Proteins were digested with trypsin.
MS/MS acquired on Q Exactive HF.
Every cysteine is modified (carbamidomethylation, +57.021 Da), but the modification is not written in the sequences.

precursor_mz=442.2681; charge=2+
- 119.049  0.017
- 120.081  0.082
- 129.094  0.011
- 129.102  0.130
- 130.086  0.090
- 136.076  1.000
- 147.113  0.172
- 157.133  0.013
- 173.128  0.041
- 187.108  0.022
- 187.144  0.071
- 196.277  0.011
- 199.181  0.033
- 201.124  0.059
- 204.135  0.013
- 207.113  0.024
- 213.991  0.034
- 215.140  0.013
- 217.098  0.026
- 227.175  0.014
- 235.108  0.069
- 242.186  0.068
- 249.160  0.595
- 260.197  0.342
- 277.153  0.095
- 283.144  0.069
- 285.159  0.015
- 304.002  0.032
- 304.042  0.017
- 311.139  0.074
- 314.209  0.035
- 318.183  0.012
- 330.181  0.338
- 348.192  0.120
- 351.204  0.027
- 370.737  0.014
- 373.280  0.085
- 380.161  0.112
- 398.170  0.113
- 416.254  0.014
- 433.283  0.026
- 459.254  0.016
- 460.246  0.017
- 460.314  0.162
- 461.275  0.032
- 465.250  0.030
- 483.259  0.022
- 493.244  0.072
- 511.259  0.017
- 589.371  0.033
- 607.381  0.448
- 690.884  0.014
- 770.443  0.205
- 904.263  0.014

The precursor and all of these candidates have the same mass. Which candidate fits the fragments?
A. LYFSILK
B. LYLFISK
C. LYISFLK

Result: A, LYFSILK. b and y ion matches: 8 for A, 4 for B and 5 for C.

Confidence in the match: 0.99
Assigned peaks: 147.11 y1 | 260.20 y2 | 373.28 y3 | 460.31 y4 | 607.38 y5 | 770.44 y6 | 277.15 b2 | 511.26 b4 | 129.10 y1-H2O | 130.09 y1-NH3 | 242.19 y2-H2O | 589.37 y5-H2O | 493.24 b4-H2O | 249.16 a2 | 483.26 a4 | 173.13 internal SI-CO | 199.18 internal IL-CO | 201.12 internal SI | 207.11 internal FS-CO | 217.10 internal FS-H2O | 227.18 internal IL | 235.11 internal FS | 283.14 internal YF-CO | 311.14 internal YF | 314.21 internal SIL | 330.18 internal FSI-H2O | 348.19 internal FSI | 380.16 internal YFS-H2O | 398.17 internal YFS | 461.28 internal FSIL | 120.08 imm F | 136.08 imm Y